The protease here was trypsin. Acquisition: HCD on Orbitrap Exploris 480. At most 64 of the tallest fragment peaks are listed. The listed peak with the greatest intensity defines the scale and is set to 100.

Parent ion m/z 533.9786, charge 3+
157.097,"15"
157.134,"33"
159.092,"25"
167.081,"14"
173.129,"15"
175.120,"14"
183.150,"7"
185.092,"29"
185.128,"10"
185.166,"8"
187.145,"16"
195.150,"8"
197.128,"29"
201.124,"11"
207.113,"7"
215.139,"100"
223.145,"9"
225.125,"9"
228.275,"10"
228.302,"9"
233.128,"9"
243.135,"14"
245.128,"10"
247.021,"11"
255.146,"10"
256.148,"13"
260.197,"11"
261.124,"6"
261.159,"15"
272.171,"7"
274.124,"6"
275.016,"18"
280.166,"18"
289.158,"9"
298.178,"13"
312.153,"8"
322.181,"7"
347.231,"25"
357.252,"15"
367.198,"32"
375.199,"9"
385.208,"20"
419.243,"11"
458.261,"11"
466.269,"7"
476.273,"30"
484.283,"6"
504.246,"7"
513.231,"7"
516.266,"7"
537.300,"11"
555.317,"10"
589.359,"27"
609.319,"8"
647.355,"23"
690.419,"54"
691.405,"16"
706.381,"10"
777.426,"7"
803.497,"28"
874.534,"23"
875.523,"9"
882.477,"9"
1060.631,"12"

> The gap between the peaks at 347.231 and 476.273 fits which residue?
The gap comes to 129.042. The residue that fits is glutamate (E), residue mass 129.043.

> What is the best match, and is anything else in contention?
1) EIPSISVALTLESLK [near certain, 99%]

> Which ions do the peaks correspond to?
a2 215.139, b2-H2O 225.125, b2 243.135, y2 260.197, internal-IPS-H2O 280.166, internal-IPS 298.178, b3-H2O 322.181, y3 347.231, internal-PSIS 385.208, y4-H2O 458.261, y4 476.273, internal-PSISV 484.283, internal-PSISVA 555.317, y5 589.359, b6-H2O 609.319, y6 690.419, y7 803.497, y8 874.534, y10 1060.631

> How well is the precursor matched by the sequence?
The mass error is +0.6 ppm, as the calculated m/z is 533.9783.

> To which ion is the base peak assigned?
The peak at m/z 215.139 is the ion a2, which here means the first 2 residues (EI), charge 1+, minus CO.